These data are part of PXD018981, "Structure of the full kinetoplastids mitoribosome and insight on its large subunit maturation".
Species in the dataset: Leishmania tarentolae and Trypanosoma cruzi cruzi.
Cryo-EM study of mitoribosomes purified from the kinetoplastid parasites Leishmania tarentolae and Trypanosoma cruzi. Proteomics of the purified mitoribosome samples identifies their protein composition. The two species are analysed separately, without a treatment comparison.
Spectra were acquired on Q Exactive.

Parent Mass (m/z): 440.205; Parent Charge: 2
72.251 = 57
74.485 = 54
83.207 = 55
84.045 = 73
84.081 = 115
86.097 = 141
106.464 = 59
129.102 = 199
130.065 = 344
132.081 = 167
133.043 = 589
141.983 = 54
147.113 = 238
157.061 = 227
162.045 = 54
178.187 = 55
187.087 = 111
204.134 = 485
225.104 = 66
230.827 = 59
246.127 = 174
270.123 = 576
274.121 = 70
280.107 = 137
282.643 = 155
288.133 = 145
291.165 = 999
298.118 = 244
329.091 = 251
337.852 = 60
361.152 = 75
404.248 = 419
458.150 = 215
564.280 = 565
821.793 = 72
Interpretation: EWC(+57.02)LSGK 99%
Calculated monoisotopic mass: 878.3956 Da | Intensity explained: 67% | Precursor neutral mass: 878.395 Da | Stretches of unproven order: E1-W2
What each peak is:
72.251 = 57 <unknown>
74.485 = 54 <unknown>
83.207 = 55 <unknown>
84.045 = 73 <Imm-E-H2O>
84.081 = 115 <Imm-K-NH3>
86.097 = 141 <Imm-L/I>
106.464 = 59 <unknown>
129.102 = 199 <y1-H2O>
130.065 = 344 <unknown>
132.081 = 167 <unknown>
133.043 = 589 <Imm-C(cam)>
141.983 = 54 <unknown>
147.113 = 238 <y1>
157.061 = 227 <unknown>
162.045 = 54 <unknown>
178.187 = 55 <unknown>
187.087 = 111 <unknown>
204.134 = 485 <y2>
225.104 = 66 <unknown>
230.827 = 59 <unknown>
246.127 = 174 <internal C(+57.02)L-CO>
270.123 = 576 <unknown>
274.121 = 70 <internal C(+57.02)L>
280.107 = 137 <unknown>
282.643 = 155 <y5 2+>
288.133 = 145 <a2>
291.165 = 999 <y3>
298.118 = 244 <b2-H2O>
329.091 = 251 <unknown>
337.852 = 60 <unknown>
361.152 = 75 <internal C(+57.02)LS>
404.248 = 419 <y4>
458.150 = 215 <b3-H2O>
564.280 = 565 <y5>
821.793 = 72 <unknown>